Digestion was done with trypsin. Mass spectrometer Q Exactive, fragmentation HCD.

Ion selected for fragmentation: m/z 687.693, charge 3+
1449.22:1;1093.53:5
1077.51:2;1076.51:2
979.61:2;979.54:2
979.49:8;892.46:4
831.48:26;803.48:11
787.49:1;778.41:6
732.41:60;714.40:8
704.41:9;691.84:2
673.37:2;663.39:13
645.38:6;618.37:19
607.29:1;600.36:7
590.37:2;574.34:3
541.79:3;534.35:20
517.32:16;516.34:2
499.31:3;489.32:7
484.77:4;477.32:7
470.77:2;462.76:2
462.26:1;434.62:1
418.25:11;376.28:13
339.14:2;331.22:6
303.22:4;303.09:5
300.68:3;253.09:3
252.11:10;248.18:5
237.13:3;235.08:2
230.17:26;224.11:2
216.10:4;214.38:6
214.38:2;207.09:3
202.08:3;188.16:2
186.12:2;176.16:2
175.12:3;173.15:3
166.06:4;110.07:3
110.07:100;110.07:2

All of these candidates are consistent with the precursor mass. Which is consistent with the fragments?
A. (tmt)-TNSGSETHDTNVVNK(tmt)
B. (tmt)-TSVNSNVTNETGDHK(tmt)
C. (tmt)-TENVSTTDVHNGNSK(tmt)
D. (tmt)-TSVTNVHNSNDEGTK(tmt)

The answer is D, (tmt)-TSVTNVHNSNDEGTK(tmt). The matched b and y ions number 2 for A, 4 for B, 4 for C and 16 for D.

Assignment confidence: confident, 99%
Fragment annotation:
110.07 H immonium
202.08 internal NS
216.10 internal TN
224.11 internal HN-CO
230.17 cleaved tag
237.13 internal VH
252.11 internal HN
303.22 a1
331.22 b1
339.14 internal HNS
376.28 y1
418.25 b2
477.32 y2
484.77 b7++
489.32 a3
499.31 b3-H2O
516.34 y3-H2O
517.32 b3
534.35 y3
541.79 b8++
590.37 a4
600.36 b4-H2O
607.29 y9-NH3++
618.37 b4
645.38 y4-H2O
663.39 y4
704.41 a5
714.40 b5-H2O
732.41 b5
778.41 y5
803.48 a6
831.48 b6
892.46 y6
979.49 y7
1076.51 y8-NH3
1077.51 y8-NH3 isotope
1093.53 y8